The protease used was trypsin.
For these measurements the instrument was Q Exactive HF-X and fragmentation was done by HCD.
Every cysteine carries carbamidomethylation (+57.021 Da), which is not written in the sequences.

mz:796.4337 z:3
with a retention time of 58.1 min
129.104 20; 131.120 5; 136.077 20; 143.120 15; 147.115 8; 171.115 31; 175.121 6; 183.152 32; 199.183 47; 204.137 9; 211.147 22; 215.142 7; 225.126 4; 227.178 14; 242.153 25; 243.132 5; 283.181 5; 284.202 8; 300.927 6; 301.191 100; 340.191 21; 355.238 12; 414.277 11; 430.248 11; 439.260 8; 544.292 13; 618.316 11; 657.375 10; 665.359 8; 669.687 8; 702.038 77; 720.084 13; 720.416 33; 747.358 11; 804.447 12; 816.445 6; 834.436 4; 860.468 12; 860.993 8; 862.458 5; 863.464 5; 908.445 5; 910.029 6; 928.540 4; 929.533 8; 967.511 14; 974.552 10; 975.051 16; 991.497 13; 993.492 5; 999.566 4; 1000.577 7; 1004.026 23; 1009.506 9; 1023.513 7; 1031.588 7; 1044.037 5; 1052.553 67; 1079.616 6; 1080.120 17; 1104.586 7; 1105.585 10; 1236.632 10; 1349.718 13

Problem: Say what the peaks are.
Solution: y1 175.121 | y4 430.248 | y5 544.292 | y6 657.375 | y7 804.447 | y8 967.511 | y14++ 834.436 | y17++ 1004.026 | y18++ 1052.553 | y18+++ 702.038 | b2 171.115 | b3 284.202 | y18-NH3++ 1044.037 | a2 143.120 | PEL internal 340.191 | PPELLD internal 665.359 | immonium Y 136.077

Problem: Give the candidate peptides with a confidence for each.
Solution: AVIPPELLDNETKYFINPTGR - 99%
Another precursor seems to contribute: LQLMIESQLEMVR (2+, m/z 795.43): b2 242.153 | b3 355.238 | y7 862.458 | y8 991.497 | y9 1104.586